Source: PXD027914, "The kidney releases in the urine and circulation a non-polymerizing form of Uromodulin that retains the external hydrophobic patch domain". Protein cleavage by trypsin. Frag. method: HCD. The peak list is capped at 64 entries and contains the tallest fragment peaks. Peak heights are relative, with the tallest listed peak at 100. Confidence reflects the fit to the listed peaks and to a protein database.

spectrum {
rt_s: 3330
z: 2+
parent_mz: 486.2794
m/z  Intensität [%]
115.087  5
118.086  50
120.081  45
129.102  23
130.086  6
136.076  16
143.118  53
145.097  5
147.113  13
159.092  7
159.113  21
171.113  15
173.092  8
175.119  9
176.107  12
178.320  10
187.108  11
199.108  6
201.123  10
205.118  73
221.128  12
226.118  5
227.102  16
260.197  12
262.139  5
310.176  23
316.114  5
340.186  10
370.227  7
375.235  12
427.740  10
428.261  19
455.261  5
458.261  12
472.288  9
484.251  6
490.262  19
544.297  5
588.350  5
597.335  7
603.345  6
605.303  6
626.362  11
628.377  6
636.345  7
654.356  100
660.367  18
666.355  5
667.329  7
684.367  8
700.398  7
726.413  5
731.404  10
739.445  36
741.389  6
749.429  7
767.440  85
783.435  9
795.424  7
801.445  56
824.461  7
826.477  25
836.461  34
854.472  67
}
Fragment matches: b6 = 654.356, b7 = 767.440, y2 = 205.118, b8 = 854.472, y7 = 801.445, a2 = 143.118, y1 = 118.086, a7 = 739.445, b8-H2O = 836.461, a8 = 826.477, b4 = 428.261, internal-PE = 227.102, b2 = 171.113, a6 = 626.362, y2-H2O = 187.108, internal-LS = 201.123, internal-PEL = 340.186, b8 2+ = 427.740, y7-H2O = 783.435, b6-H2O = 636.345, y6 = 700.398, b7-H2O = 749.429, internal-PE-CO = 199.108, internal-TRPE = 484.251, y5 = 544.297
Potential peptides:
1. GLTRPELSV [near certain]
Theoretical neutral mass: 970.5447 Da | Error: -0.5 ppm | Share of listed intensity explained: 64% | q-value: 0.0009 | Residues whose order the peaks leave open: G1-L2, P5-E6